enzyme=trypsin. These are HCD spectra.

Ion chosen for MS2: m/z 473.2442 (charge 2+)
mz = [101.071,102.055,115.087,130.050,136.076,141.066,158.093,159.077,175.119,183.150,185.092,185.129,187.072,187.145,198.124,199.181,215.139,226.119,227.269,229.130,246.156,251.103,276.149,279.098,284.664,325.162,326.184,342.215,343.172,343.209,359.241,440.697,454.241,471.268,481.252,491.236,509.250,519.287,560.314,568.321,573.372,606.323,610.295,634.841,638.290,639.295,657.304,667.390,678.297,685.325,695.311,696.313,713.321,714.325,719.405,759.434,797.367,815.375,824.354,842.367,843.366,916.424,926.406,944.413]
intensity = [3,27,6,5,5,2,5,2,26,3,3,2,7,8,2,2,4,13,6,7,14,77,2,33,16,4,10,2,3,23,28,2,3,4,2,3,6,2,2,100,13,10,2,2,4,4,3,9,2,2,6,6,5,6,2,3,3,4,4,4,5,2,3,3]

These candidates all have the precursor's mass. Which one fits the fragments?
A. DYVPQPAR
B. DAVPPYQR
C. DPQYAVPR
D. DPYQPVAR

(A)

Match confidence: 0.99
Peak identities: 101.071 -> Imm-Q | 136.076 -> Imm-Y | 158.093 -> y(1)-17 | 175.119 -> y(1) | 198.124 -> internal PQ-28 | 226.119 -> internal PQ | 229.130 -> y(2)-17 | 246.156 -> y(2) | 251.103 -> a(2) | 276.149 -> y(5)-17^2+ | 279.098 -> b(2) | 284.664 -> y(5)^2+ | 326.184 -> y(3)-17 | 343.209 -> y(3) | 454.241 -> y(4)-17 | 471.268 -> y(4) | 568.321 -> y(5) | 667.390 -> y(6)
Another precursor seems to contribute: EGRPSEGETLIAR, charge 3, m/z 472.25; its peaks: 187.072 -> b(2) | 343.172 -> b(3) | 359.241 -> y(3) | 573.372 -> y(5) | 713.321 -> b(7) | 759.434 -> y(7) | 842.367 -> b(8)